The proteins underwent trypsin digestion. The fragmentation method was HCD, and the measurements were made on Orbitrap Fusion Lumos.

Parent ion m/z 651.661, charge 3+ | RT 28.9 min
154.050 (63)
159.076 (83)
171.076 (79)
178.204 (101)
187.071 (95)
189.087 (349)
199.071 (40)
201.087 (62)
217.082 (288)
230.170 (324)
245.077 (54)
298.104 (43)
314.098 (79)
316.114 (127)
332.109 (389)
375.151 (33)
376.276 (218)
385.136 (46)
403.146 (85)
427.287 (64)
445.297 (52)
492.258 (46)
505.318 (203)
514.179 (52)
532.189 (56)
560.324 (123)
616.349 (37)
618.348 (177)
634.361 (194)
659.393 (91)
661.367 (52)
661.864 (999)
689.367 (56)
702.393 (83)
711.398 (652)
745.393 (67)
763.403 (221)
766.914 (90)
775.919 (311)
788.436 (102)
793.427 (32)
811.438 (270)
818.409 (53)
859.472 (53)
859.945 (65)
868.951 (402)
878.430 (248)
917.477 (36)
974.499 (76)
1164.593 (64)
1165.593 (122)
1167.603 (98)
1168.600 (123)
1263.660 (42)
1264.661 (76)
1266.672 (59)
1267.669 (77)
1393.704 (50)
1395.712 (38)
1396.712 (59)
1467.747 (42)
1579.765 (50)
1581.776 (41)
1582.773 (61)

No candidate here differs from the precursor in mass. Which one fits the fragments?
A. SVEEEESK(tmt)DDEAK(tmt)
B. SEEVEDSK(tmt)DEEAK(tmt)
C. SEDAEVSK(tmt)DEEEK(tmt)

Option C. The b and y ion matches total 1 for A, 3 for B and 15 for C.

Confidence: 0.99
Ion assignments: y7^2+ at 661.864; y8^2+ at 711.398; y11^2+ at 868.951; b3 at 332.109; a2 at 189.087; intact tag at 230.170; y9^2+ at 775.919; b2 at 217.082; y10^2+ at 811.438; y5 at 878.430; y4 at 763.403; y1 at 376.276; y2 at 505.318; y3 at 634.361; y6^2+ at 618.348; int(EDA) at 316.114; int(SK(tmt)D) at 560.324; int(DA) at 187.071; int(VSK(tmt)D) at 659.393; y9-H2O^2+ at 766.914; b4 at 403.146; y8-H2O^2+ at 702.393; int(DA-CO) at 159.076; b3-H2O at 314.098; y4-H2O at 745.393; y11-H2O^2+ at 859.945; int(SK(tmt)-H2O) at 427.287; int(AE) at 201.087; b5 at 532.189; int(SK(tmt)DE) at 689.367; int(ED) at 245.077; b5-H2O at 514.179; int(SK(tmt)) at 445.297; b4-H2O at 385.136; int(EDA-H2O) at 298.104; b2-H2O at 199.071; y3-H2O at 616.349; a4 at 375.151